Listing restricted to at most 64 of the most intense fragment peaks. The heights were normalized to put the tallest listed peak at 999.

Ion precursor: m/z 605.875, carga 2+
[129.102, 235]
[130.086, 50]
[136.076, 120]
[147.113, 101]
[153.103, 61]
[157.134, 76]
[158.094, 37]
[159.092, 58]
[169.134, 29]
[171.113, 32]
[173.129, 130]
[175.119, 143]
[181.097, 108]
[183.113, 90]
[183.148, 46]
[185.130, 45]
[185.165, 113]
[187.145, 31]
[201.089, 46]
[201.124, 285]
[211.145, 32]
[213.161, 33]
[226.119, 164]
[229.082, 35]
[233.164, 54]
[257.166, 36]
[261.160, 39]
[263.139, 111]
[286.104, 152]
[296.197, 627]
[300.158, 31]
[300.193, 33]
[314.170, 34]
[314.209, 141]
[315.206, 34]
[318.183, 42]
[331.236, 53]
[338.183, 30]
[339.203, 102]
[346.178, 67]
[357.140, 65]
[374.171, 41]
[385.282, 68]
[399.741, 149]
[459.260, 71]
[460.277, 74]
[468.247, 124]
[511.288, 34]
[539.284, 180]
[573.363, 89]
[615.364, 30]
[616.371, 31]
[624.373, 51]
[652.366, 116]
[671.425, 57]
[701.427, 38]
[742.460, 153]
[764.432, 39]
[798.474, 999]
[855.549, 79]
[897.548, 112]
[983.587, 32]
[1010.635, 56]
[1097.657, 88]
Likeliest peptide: ISLVPQLEALK
Probability correct: 0.99
Cleavages seen: 9 of 10; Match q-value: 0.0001; Neutral mass: 1209.735 Da; Stretches of unproven order: A9-L10
Peak assignments:
129.102 → y(1)-18
130.086 → y(1)-17
147.113 → y(1)
157.134 → internal-AL-28
173.129 → a(2)
183.113 → b(2)-18
185.130 → internal-AL
185.165 → internal-LV-28
201.089 → internal-EA
201.124 → b(2)
213.161 → internal-LV
226.119 → internal-PQ
296.197 → b(3)-18
300.193 → internal-SLV
314.170 → internal-LEA
314.209 → b(3)
331.236 → y(3)
339.203 → internal-PQL
399.741 → y(7)(2+)
460.277 → y(4)
468.247 → internal-PQLE
539.284 → internal-PQLEA
573.363 → y(5)
652.366 → internal-PQLEAL
701.427 → y(6)
798.474 → y(7)
897.548 → y(8)
1010.635 → y(9)
1097.657 → y(10)

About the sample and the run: The sample under study is from Bombyx mori. The sample: material: whole animal; time: egg, freshly laid (white); stage: egg. The proteins had been digested by trypsin. The mass spectrometer used was Orbitrap Exploris 480, with HCD as the fragmentation method.